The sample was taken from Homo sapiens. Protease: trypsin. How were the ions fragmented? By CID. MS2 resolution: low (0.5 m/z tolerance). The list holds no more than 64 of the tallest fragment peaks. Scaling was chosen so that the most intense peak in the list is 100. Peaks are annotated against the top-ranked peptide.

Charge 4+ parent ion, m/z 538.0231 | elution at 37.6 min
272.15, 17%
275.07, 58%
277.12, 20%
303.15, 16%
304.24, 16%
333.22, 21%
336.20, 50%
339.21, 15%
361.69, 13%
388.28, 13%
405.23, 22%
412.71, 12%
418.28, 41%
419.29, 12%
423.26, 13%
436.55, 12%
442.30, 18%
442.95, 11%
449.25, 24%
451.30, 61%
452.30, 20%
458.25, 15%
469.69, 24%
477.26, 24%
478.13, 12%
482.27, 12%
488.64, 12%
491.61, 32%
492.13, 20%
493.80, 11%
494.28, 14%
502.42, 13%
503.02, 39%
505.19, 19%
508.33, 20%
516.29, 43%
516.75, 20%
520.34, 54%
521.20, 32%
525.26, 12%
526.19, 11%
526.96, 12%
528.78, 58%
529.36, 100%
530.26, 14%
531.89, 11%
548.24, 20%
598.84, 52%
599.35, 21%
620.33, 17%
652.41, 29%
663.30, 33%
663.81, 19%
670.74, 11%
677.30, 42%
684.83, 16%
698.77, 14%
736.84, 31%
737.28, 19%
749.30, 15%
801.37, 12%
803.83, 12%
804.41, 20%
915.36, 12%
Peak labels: 598.84 [y7(2+)], 663.30 [y8(2+) +E], 736.84 [y9(2+) +F], 491.61 [y9(3+)], 801.37 [y10(2+) +E], 336.20 [b3 +HTP], 449.25 [b4 +L], 548.24 [b5 +V], 677.30 [b6 +E], 339.21 [b6(2+)], 412.71 [b7(2+) +F], 477.26 [b8(2+) +E], 670.74 [b11(2+) +EEE]
Suggested sequence: HTPLVEFEEEESDK(+304.21)R (prob. 99%)
PTMs: a TMTpro tag on K14 | Formula: C87[13C]7H146N22[15N]2O33 | Calculated monoisotopic mass: 2148.0660 Da | Precursor mass error: -1.2 ppm | Stretches of unproven order: H1-P3, S12-R15